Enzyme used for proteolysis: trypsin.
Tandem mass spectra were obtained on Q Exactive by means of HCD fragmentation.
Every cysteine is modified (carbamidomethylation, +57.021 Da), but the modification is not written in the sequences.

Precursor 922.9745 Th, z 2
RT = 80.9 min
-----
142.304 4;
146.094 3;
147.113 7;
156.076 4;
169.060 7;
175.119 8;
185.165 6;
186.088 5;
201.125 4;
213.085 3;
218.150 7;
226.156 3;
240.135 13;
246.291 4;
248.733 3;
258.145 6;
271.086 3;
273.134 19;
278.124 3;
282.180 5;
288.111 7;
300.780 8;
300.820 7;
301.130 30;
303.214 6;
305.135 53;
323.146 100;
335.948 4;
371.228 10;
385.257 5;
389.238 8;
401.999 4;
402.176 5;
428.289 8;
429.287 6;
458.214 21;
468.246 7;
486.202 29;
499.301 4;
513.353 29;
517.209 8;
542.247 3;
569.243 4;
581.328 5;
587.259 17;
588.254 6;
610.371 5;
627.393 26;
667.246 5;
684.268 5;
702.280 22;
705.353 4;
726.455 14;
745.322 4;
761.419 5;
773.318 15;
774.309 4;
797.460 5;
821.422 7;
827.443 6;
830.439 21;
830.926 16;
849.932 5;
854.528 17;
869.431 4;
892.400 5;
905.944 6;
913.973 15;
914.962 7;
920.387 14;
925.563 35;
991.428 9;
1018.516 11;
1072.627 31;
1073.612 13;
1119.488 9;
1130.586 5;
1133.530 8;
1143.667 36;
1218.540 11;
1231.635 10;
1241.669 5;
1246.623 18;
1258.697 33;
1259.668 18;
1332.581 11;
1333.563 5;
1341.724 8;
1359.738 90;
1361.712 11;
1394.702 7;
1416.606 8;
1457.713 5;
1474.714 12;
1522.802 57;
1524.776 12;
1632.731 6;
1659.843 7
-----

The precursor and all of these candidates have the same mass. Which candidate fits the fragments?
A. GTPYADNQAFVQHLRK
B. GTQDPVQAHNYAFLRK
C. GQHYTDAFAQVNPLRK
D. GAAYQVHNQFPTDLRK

Select C (GQHYTDAFAQVNPLRK).

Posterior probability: 99%
Marked peaks: 147.113 -> y1, 303.214 -> y2, 513.353 -> y4, 627.393 -> y5, 726.455 -> y6, 854.528 -> y7, 925.563 -> y8, 1072.627 -> y9, 1143.667 -> y10, 1258.697 -> y11, 1359.738 -> y12, 1522.802 -> y13, 1659.843 -> y14, 830.439 -> y14^2+, 186.088 -> b2, 323.146 -> b3, 486.202 -> b4, 587.259 -> b5, 702.280 -> b6, 773.318 -> b7, 920.387 -> b8, 991.428 -> b9, 1119.488 -> b10, 1218.540 -> b11, 1332.581 -> b12, 849.932 -> b15^2+, 610.371 -> y5-17, 1241.669 -> y11-17, 1341.724 -> y12-18, 821.422 -> y14-18^2+, 169.060 -> b2-17, 305.135 -> b3-18, 569.243 -> b5-18, 684.268 -> b6-18, 458.214 -> a4, 745.322 -> a7, 892.400 -> a8, 913.973 -> precursor-18^2+, 273.134 -> internal-HY-28, 301.130 -> internal-HY, 402.176 -> internal-HYT